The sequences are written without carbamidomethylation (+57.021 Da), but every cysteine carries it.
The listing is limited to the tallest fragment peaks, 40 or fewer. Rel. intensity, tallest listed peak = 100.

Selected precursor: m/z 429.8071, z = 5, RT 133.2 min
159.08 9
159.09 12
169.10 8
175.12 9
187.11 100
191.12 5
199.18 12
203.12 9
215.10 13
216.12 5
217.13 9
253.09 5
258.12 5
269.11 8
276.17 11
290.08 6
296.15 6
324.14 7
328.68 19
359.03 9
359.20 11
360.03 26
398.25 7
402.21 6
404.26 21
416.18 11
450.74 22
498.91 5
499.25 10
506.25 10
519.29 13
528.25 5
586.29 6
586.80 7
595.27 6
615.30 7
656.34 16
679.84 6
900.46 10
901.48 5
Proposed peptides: {"DVSAFMHWAAEPFHDTRK": "very strong"}
Bonds covered: 9 of 17
Taxon: Caenorhabditis elegans
Observed mass: 2143.999 Da
Assigned peaks: 187.11 (a2), 450.74 (y7^2+), 404.26 (y3), 328.68 (y5^2+), 656.34 (y5), 519.29 (y4), 215.10 (b2), 159.09 (immonium W), 416.18 (FMH internal), 900.46 (y7), 506.25 (y8-H2O^2+), 159.08 (SA internal), 269.11 (MH internal), 586.80 (y10^2+ 13C), 324.14 (HW internal), 615.30 (y15^3+), 586.29 (y10^2+), 296.15 (HW-CO internal), 402.21 (y6^2+), 498.91 (y12^3+), 253.09 (HD internal), 258.12 (WA internal)

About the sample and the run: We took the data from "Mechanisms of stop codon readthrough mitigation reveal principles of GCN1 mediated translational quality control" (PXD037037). Species listed for the study: Caenorhabditis elegans and Homo sapiens. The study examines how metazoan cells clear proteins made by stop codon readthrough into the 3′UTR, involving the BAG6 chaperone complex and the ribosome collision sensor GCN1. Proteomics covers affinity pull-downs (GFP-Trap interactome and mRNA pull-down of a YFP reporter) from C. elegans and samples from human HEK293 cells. Proteins were proteolysed with trypsin. Which instrument and fragmentation? Q Exactive HF and HCD.